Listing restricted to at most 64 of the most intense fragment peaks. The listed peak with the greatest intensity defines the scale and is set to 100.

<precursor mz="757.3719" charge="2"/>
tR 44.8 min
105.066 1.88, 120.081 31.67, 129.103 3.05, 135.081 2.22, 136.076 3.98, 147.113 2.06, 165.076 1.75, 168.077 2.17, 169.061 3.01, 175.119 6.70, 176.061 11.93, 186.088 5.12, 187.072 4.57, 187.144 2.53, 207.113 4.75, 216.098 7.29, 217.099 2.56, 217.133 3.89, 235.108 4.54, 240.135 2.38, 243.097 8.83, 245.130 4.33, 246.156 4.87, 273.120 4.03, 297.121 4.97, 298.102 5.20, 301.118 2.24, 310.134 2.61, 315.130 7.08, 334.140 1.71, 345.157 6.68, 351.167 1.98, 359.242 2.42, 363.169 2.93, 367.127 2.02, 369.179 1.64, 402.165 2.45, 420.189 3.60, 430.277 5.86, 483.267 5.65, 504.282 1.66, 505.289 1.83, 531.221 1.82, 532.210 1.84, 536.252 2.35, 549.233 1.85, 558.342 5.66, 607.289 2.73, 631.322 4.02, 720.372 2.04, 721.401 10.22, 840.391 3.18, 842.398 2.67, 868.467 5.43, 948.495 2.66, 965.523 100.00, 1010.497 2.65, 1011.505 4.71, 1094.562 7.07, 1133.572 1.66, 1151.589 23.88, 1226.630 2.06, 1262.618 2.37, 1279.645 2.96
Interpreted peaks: y1 +R = 175.119; y2 +A = 246.156; y3 +I = 359.242; y4 +A = 430.277; y5 +Q = 558.342; y6 +Y = 721.401; y7 +F = 868.467; y8 +P = 965.523; y8^2 = 483.267; y9 +E = 1094.562; y10 +G = 1151.589; y11 +Q = 1279.645; b2 +FS = 235.108; b3 +Q = 363.169; b4 +G = 420.189; b5 +E = 549.233; y8-NH3 = 948.495; y10-H2O = 1133.572; y11-NH3 = 1262.618; y11-H2O^2 = 631.322; b2-H2O = 217.099; b3-H2O = 345.157; b5-H2O = 531.221; b5-NH3 = 532.210; a2 = 207.113; int GE-H2O = 169.061; int QG = 186.088; int GE = 187.072; int SQ = 216.098; int PF-CO = 217.133; int PF = 245.130; int SQG = 273.120; int QGE-H2O = 297.121; int QGE = 315.130; int SQGE = 402.165; int PFYQ = 536.252; int PFYQA = 607.289; int PFYQAI = 720.372; imm. F = 120.081; imm. Y = 136.076
Top candidate: FSQGEPFYQAIAR
Confidence: confident, 99%
Modifications: none | Molecular formula: C70H100N18O20 | Calculated mass: 1512.7361 Da | Precursor error: -4.5 ppm | Explained intensity: 81% | Bonds covered: 11 of 12 | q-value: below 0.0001 | Protein match: Sterol 24-C-methyltransferase ERG6A (FG02783.1, I1RGC4) | Protein positions: 105-117 | Species: Gibberella zeae

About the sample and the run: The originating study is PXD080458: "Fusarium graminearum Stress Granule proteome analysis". The sample was sourced from Fusarium graminearum. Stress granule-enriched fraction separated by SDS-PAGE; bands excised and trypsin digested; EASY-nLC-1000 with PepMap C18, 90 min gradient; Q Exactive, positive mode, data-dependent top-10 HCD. Recorded for this sample: extract: stress granule-enriched fraction. The peptides come from proteins digested with trypsin. Note that the instrument was Q Exactive.